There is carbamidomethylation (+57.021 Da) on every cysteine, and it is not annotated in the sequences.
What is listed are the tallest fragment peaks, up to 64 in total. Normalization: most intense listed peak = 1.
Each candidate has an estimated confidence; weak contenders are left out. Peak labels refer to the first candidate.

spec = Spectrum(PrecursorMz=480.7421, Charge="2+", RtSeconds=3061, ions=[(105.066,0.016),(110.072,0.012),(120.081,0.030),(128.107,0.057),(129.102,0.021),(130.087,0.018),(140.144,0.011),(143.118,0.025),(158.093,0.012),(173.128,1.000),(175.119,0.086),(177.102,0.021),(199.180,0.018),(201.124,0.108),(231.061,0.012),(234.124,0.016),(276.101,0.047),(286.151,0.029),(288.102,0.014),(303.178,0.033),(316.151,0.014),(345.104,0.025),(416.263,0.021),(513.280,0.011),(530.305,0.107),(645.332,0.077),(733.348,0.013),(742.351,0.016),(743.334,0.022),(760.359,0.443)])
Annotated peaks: 175.119 -> y1+, 303.178 -> y2+, 416.263 -> y3+, 530.305 -> y4+, 645.332 -> y5+, 760.359 -> y6+, 201.124 -> b2+, 316.151 -> b3+, 158.093 -> y1-NH3+, 286.151 -> y2-NH3+, 513.280 -> y4-NH3+, 742.351 -> y6-H2O+, 743.334 -> y6-NH3+, 173.128 -> a2+, 231.061 -> DD internal, 345.104 -> DDN internal
Suggested sequence: SIDDNLQR
How sure: 99%
Chemical formula: C38H65N13O16
Explained intensity: 86%
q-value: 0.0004
From protein: Desmoglein-1 (DSG1, Q02413)
Organism: Homo sapiens
Neutral mass: 959.470 Da
Stretches of unproven order: S1-I2

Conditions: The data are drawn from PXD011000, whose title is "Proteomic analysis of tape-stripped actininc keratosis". Sample from Homo sapiens. Conditions of this sample: material: skin stratum corneum (tape strip); clinical group: actinic keratosis lesion. Proteolytic enzyme: trypsin. Fragmentation was carried out by HCD, with Q Exactive as the instrument.